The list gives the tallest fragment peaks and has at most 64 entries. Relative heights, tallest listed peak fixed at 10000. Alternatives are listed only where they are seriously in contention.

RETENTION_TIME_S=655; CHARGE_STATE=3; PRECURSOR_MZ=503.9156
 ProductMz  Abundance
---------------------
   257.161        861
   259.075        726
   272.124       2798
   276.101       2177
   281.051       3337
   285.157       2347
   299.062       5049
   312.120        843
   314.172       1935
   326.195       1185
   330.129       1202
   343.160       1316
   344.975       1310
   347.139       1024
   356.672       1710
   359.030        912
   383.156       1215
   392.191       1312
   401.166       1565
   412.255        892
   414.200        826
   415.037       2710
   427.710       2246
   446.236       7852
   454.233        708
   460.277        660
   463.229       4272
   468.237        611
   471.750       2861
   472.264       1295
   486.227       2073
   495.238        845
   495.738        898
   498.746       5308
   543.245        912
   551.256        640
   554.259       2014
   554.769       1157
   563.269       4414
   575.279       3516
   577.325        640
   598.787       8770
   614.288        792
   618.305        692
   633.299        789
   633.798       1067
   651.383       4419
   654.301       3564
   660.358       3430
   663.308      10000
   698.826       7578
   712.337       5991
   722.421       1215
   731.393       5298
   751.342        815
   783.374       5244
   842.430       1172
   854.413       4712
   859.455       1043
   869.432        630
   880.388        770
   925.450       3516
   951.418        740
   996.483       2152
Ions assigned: y4 446.236; y5 +E 575.279; y6 +H 712.337; y6²⁺ 356.672; y7 +A 783.374; y7²⁺ 392.191; y8 +A 854.413; y8²⁺ 427.710; y9 +A 925.450; y9²⁺ 463.229; y10 +A 996.483; y10²⁺ 498.746; y11²⁺ +E 563.269; y12²⁺ +A 598.787; y13²⁺ +E 663.308; y14²⁺ +A 698.826; b3 +LAE 314.172; b10²⁺ 468.237; y11-H2O²⁺ 554.259; y13-H2O²⁺ 654.301; int. AEA 272.124; int. AAAA 285.157; int. EAE-H2O 312.120; int. EAE 330.129; int. AEAA 343.160; int. AEAE 401.166
Assignment: LAEAEAAAAHEPSSR 0.99
Calculated mass: 1508.7219 Da
Error: +2.0 ppm
Cleavages seen: 11 of 14
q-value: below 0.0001
Source protein: tRNA pseudouridine synthase D (truD, Q1D5D5)
Protein positions: 406-420

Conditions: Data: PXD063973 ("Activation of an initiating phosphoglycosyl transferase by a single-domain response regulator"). The sample was obtained from Myxococcus xanthus DK 1622. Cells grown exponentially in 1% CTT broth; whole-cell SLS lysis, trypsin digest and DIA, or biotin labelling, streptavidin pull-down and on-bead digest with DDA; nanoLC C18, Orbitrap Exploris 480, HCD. Experimental condition: strain: DK1622 background; material: cells. Digest: trypsin. Peptides were fragmented with HCD and the spectra were recorded on Orbitrap Exploris 480.